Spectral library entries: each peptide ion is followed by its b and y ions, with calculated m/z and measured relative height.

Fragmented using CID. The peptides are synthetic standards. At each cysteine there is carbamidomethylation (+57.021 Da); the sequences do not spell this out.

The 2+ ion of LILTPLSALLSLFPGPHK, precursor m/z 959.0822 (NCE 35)
(284.172,5.3%) "y2"
(340.259,5.3%) "b3"
(381.224,5.3%) "y3"
(438.246,7.9%) "y4"
(441.307,18.4%) "b4"
(498.287,5.3%) "y9 2+"
(535.299,73.7%) "y5"
(538.360,10.5%) "b5"
(554.829,7.9%) "y10 2+"
(590.348,7.9%) "y11 2+"
(633.864,23.7%) "y12 2+"
(651.444,7.9%) "b6"
(682.367,84.2%) "y6"
(690.406,15.8%) "y13 2+"
(738.932,63.1%) "y14 2+"
(789.456,36.8%) "y15 2+"
(795.451,42.1%) "y7"
(809.513,47.4%) "b8"
(845.998,68.4%) "y16 2+"
(882.483,63.1%) "y8"
(886.029,15.8%) "b17 2+"
(902.540,55.3%) "y17 2+"
(922.597,39.5%) "b9"
(995.567,39.5%) "y9"
(1035.681,18.4%) "b10"
(1108.651,31.6%) "y10"
(1122.713,2.6%) "b11"
(1179.688,18.4%) "y11"
(1235.797,13.2%) "b12"
(1266.720,21.1%) "y12"
(1379.805,5.3%) "y13"
(1382.866,18.4%) "b13"
(1476.857,100.0%) "y14"
(1577.905,7.9%) "y15"
(1690.989,5.3%) "y16"
(1771.052,5.3%) "b17"

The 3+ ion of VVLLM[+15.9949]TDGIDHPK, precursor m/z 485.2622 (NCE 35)
(199.144,8.0%) "b2"
(312.228,1.0%) "b3"
(515.237,2.0%) "y9 2+"
(571.779,4.0%) "y10 2+"
(572.348,5.0%) "b5"
(628.321,100.0%) "y11 2+"
(666.357,1.0%) "y6"
(677.855,7.0%) "y12 2+"

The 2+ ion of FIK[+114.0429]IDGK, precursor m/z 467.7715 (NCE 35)
(147.113,2.0%) "y1"
(204.134,10.0%) "y2"
(261.160,38.0%) "b2"
(319.161,7.0%) "y3"
(337.695,8.0%) "y5 2+"
(366.208,2.0%) "b5 2+"
(394.237,6.0%) "y6 2+"
(394.719,2.0%) "b6 2+"
(432.245,22.0%) "y4"
(503.298,15.0%) "b3"
(616.382,6.0%) "b4"
(674.383,100.0%) "y5"
(731.409,14.0%) "b5"
(787.467,8.0%) "y6"
(788.430,6.0%) "b6"

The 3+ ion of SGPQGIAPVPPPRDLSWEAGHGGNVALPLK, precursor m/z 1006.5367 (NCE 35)
(357.250,8.0%) "y3"
(427.194,1.0%) "b5"
(470.334,2.0%) "y4"
(503.296,2.0%) "y10 2+"
(531.806,2.0%) "y11 2+"
(540.278,4.0%) "b6"
(541.371,2.0%) "y5"
(567.325,2.0%) "y12 2+"
(611.315,6.0%) "b7"
(708.367,1.0%) "b8"
(724.886,1.0%) "y14 2+"
(741.907,1.0%) "b15 2+"
(768.402,1.0%) "y15 2+"
(807.436,12.0%) "b9"
(811.504,3.0%) "y8"
(824.944,5.0%) "y16 2+"
(868.525,12.0%) "y9"
(878.462,2.0%) "b17 2+"
(882.457,2.0%) "y17 2+"
(904.489,2.0%) "b10"
(942.984,6.0%) "b18 2+"
(960.508,3.0%) "y18 2+"
(978.502,6.0%) "b19 2+"
(1057.561,3.0%) "y20 2+"
(1062.605,11.0%) "y11"
(1075.542,5.0%) "b21 2+"
(1098.594,5.0%) "b12"
(1104.053,2.0%) "b22 2+"
(1106.087,59.0%) "y21 2+"
(1132.564,3.0%) "b23 2+"
(1133.643,8.0%) "y12"
(1155.621,2.0%) "y22 2+"
(1189.585,2.0%) "b24 2+"
(1204.148,100.0%) "y23 2+"
(1239.666,73.0%) "y24 2+"
(1254.695,2.0%) "b13"
(1262.685,3.0%) "y13"
(1274.638,12.0%) "b26 2+"
(1296.208,4.0%) "y25 2+"
(1324.719,12.0%) "y26 2+"
(1331.180,49.0%) "b27 2+"
(1369.722,2.0%) "b14"
(1388.748,2.0%) "y27 2+"
(1436.249,3.0%) "b29 2+"
(1437.275,5.0%) "y28 2+"
(1884.960,1.0%) "b18"

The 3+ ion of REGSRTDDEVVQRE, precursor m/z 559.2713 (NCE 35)
(286.151,2.0%) "b2"
(293.656,5.0%) "b5 2+"
(304.162,2.0%) "y2"
(343.172,1.0%) "b3"
(344.180,3.0%) "b6 2+"
(380.203,2.0%) "y6 2+"
(401.694,45.0%) "b7 2+"
(430.204,2.0%) "b4"
(432.220,5.0%) "y3"
(459.207,100.0%) "b8 2+"
(495.230,1.0%) "y8 2+"
(523.729,20.0%) "b9 2+"
(531.289,12.0%) "y4"
(545.754,2.0%) "y9 2+"
(573.263,12.0%) "b10 2+"
(622.797,10.0%) "b11 2+"
(623.805,8.0%) "y10 2+"
(630.357,14.0%) "y5"
(687.353,16.0%) "b6"
(695.831,9.0%) "y12 2+"
(759.400,43.0%) "y6"
(760.353,26.0%) "y13 2+"
(874.427,23.0%) "y7"
(917.407,1.0%) "b8"
(989.453,1.0%) "y8"
(1090.501,1.0%) "y9"

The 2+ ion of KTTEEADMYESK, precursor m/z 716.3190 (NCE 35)
(230.150,4.0%) "b2"
(234.145,29.0%) "y2"
(331.198,2.0%) "b3"
(363.187,8.0%) "y3"
(460.240,6.0%) "b4"
(526.251,19.0%) "y4"
(535.229,2.0%) "b9 2+"
(589.283,9.0%) "b5"
(643.266,7.0%) "b11 2+"
(652.272,2.0%) "y11 2+"
(657.291,81.0%) "y5"
(660.320,9.0%) "b6"
(772.318,27.0%) "y6"
(775.347,60.0%) "b7"
(843.355,45.0%) "y7"
(906.387,19.0%) "b8"
(972.398,49.0%) "y8"
(1069.451,20.0%) "b9"
(1101.440,27.0%) "y9"
(1198.493,75.0%) "b10"
(1202.488,81.0%) "y10"
(1285.525,35.0%) "b11"
(1303.536,100.0%) "y11"

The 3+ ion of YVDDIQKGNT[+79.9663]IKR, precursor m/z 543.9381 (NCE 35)
(175.119,2.0%) "y1"
(263.139,15.0%) "b2"
(303.214,3.0%) "y2"
(378.166,4.0%) "b3"
(384.692,3.0%) "y6 2+"
(416.298,4.0%) "y3"
(448.739,5.0%) "y7 2+"
(460.230,9.0%) "b8 2+"
(493.193,6.0%) "b4"
(512.769,7.0%) "y8 2+"
(517.251,4.0%) "b9 2+"
(569.311,12.0%) "y9 2+"
(606.277,3.0%) "b5"
(626.824,24.0%) "y10 2+"
(684.338,100.0%) "y11 2+"
(734.336,9.0%) "b6"
(768.376,4.0%) "y6"
(919.452,2.0%) "b8"

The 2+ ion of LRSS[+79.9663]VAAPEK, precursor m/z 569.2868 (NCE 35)
(258.145,5.0%) "y5 2+"
(270.192,7.0%) "b2"
(276.155,4.0%) "y2"
(357.224,2.0%) "b3"
(373.208,100.0%) "y3"
(444.245,33.0%) "y4"
(496.234,1.0%) "b9 2+"
(515.282,19.0%) "y5"
(524.223,6.0%) "b4"
(614.351,22.0%) "y6"
(623.291,2.0%) "b5"
(694.328,25.0%) "b6"
(765.365,77.0%) "b7"
(781.349,2.0%) "y7"
(868.381,4.0%) "y8"
(991.461,13.0%) "b9"

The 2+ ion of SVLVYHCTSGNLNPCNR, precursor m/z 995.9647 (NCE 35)
(300.192,6.0%) "b3"
(399.260,10.0%) "b4"
(449.193,4.0%) "y3"
(516.238,3.0%) "y9 2+"
(546.245,100.0%) "y4"
(562.324,2.0%) "b5"
(566.762,2.0%) "y10 2+"
(646.777,2.0%) "y11 2+"
(660.288,44.0%) "y5"
(666.324,1.0%) "b12 2+"
(699.382,17.0%) "b6"
(715.307,45.0%) "y12 2+"
(723.346,1.0%) "b13 2+"
(773.372,20.0%) "y6"
(796.838,42.0%) "y13 2+"
(846.372,31.0%) "y14 2+"
(859.413,22.0%) "b7"
(887.415,14.0%) "y7"
(902.914,44.0%) "y15 2+"
(944.437,28.0%) "y8"
(952.449,12.0%) "y16 2+"
(960.461,20.0%) "b8"
(1031.469,36.0%) "y9"
(1047.493,17.0%) "b9"
(1104.514,5.0%) "b10"
(1132.516,50.0%) "y10"
(1218.557,14.0%) "b11"
(1292.547,83.0%) "y11"
(1331.641,32.0%) "b12"
(1429.606,67.0%) "y12"
(1445.684,81.0%) "b13"
(1592.669,34.0%) "y13"
(1691.738,2.0%) "y14"
(1816.811,4.0%) "b16"

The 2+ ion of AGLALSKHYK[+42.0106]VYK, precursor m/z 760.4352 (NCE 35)
(242.150,9.0%) "b3"
(310.176,24.0%) "y2"
(313.187,15.0%) "b4"
(389.732,1.0%) "b8 2+"
(409.245,11.0%) "y3"
(426.271,14.0%) "b5"
(440.240,2.0%) "y6 2+"
(471.264,2.0%) "b9 2+"
(513.303,9.0%) "b6"
(547.803,8.0%) "y8 2+"
(556.317,12.0%) "b10 2+"
(579.350,16.0%) "y4"
(604.345,12.0%) "y9 2+"
(605.851,26.0%) "b11 2+"
(639.864,23.0%) "y10 2+"
(641.398,17.0%) "b7"
(687.382,40.0%) "b12 2+"
(696.406,45.0%) "y11 2+"
(724.917,10.0%) "y12 2+"
(742.413,65.0%) "y5"
(778.457,1.0%) "b8"
(879.472,100.0%) "y6"
(941.520,16.0%) "b9"
(1007.567,32.0%) "y7"
(1094.599,79.0%) "y8"
(1111.626,27.0%) "b10"
(1207.683,20.0%) "y9"
(1210.694,56.0%) "b11"
(1278.720,7.0%) "y10"
(1373.758,8.0%) "b12"
(1391.805,6.0%) "y11"

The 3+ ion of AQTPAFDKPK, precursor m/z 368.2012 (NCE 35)
(186.634,1.0%) "y3 2+"
(200.103,12.0%) "b2"
(301.151,1.0%) "b3"
(317.682,3.0%) "y5 2+"
(401.727,13.0%) "y7 2+"
(430.219,3.0%) "b8 2+"
(452.250,100.0%) "y8 2+"
(469.241,2.0%) "b5"
(487.287,3.0%) "y4"
(516.280,3.0%) "y9 2+"
(634.356,2.0%) "y5"

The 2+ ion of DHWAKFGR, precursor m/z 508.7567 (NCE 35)
(175.119,1.0%) "y1"
(232.140,2.0%) "y2"
(253.093,26.0%) "b2"
(254.156,3.0%) "y4 2+"
(379.209,8.0%) "y3"
(382.714,7.0%) "y6 2+"
(421.701,3.0%) "b7 2+"
(439.172,16.0%) "b3"
(451.243,100.0%) "y7 2+"
(578.341,25.0%) "y5"
(638.305,2.0%) "b5"
(764.420,40.0%) "y6"

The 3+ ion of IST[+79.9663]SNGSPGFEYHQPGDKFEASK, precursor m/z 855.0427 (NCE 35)
(305.182,1.0%) "y3"
(382.137,2.0%) "b3"
(434.225,6.0%) "y4"
(469.169,16.0%) "b4"
(489.748,3.0%) "y9 2+"
(553.777,2.0%) "y10 2+"
(581.293,2.0%) "y5"
(583.212,2.0%) "b5"
(622.307,2.0%) "y11 2+"
(640.234,1.0%) "b6"
(703.839,5.0%) "y12 2+"
(709.388,9.0%) "y6"
(727.266,3.0%) "b7"
(729.290,3.0%) "b13 2+"
(768.360,9.0%) "y13 2+"
(793.320,10.0%) "b14 2+"
(824.319,3.0%) "b8"
(841.846,3.0%) "b15 2+"
(870.357,3.0%) "b16 2+"
(870.405,4.0%) "y15 2+"
(881.340,1.0%) "b9"
(918.931,100.0%) "y16 2+"
(927.870,2.0%) "b17 2+"
(962.447,11.0%) "y17 2+"
(978.489,12.0%) "y9"
(990.958,41.0%) "y18 2+"
(991.918,12.0%) "b18 2+"
(1028.408,1.0%) "b10"
(1047.979,21.0%) "y19 2+"
(1065.452,1.0%) "b19 2+"
(1091.495,24.0%) "y20 2+"
(1106.548,2.0%) "y10"
(1129.973,2.0%) "b20 2+"
(1165.492,1.0%) "b21 2+"
(1182.002,4.0%) "y21 2+"
(1225.518,3.0%) "y22 2+"